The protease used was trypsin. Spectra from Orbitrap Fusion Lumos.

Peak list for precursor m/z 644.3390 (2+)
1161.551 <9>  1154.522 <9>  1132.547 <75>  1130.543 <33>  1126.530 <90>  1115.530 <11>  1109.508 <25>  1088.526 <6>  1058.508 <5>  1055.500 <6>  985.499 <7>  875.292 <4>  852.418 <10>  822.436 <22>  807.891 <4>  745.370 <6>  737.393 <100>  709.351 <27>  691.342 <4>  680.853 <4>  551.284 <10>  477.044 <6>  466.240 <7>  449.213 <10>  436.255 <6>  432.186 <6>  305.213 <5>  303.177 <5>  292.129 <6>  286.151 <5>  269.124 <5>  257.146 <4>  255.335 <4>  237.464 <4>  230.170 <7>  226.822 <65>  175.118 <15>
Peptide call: [TMTpro]-MN[Deamidated]GTIYQR
Estimated confidence: confident, 99%
Mods: a TMTpro tag on the N-terminus and deamidation on N2
Formula: C49[13C]7H91N13[15N]2O17S
Mass error: +1.6 ppm
Share of listed intensity explained: 37%
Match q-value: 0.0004
Stretches of unproven order: G3-T4
Identified fragments:
175.118,y1
286.151,y2-NH3
303.177,y2
305.213,intact tag
436.255,b1
449.213,y3-NH3
466.240,y3
551.284,b2
691.342,b4-H2O
709.351,b4
737.393,y6
822.436,b5
852.418,y7
985.499,b6